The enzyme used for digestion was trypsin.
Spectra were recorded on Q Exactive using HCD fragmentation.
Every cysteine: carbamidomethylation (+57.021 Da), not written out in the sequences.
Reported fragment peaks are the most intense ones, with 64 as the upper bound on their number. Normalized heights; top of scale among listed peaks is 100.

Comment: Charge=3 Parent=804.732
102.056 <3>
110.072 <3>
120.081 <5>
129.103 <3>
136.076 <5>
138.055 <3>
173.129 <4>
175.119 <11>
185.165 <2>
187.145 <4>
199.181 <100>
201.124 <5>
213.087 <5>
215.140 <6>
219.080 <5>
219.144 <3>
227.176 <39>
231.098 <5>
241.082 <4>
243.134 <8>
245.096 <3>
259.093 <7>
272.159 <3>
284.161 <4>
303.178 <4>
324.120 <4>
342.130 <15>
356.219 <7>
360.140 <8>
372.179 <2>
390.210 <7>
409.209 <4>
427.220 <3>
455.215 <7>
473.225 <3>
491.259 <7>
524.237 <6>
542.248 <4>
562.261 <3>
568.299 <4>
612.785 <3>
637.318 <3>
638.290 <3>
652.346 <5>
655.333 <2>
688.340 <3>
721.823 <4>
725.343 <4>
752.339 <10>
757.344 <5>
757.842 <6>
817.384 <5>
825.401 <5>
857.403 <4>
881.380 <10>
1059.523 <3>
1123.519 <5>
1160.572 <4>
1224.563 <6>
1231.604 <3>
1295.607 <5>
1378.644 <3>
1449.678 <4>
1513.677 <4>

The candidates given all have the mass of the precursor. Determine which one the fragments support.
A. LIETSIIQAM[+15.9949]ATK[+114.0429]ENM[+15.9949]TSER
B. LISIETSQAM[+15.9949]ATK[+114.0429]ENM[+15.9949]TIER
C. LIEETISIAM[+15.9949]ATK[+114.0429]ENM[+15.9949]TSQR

Pick C, LIEETISIAM[+15.9949]ATK[+114.0429]ENM[+15.9949]TSQR. Tally of matched b and y ions: 4 for A, 2 for B and 18 for C.

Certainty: 99%
Peak identities:
  175.12 y1
  303.18 y2
  390.21 y3
  491.26 y4
  638.29 y5
  752.34 y6
  881.38 y7
  1123.52 y8
  562.26 y8^2
  1224.56 y9
  612.79 y9^2
  1295.61 y10
  721.82 y11^2
  1513.68 y12
  757.34 y12^2
  857.40 y14^2
  227.18 b2
  356.22 b3
  688.34 y6-CH4SO
  817.38 y7-CH4SO
  1059.52 y8-CH4SO
  1160.57 y9-CH4SO
  1231.60 y10-CH4SO
  1378.64 y11-CH4SO
  1449.68 y12-CH4SO
  725.34 y12-CH4SO^2
  825.40 y14-CH4SO^2
  568.30 b5-H2O
  199.18 a2
  173.13 internal IS-CO
  187.15 internal TI-CO
  201.12 internal IS
  213.09 internal ET-H2O
  215.14 internal TI
  219.08 internal AM[+15.9949]
  231.10 internal ET
  241.08 internal EE-H2O
  243.13 internal IE
  259.09 internal EE
  272.16 internal SIA
  342.13 internal EET-H2O
  360.14 internal EET
  372.18 internal IEE
  473.23 internal IEET
  102.06 E immonium
  757.84 y12^2 iso1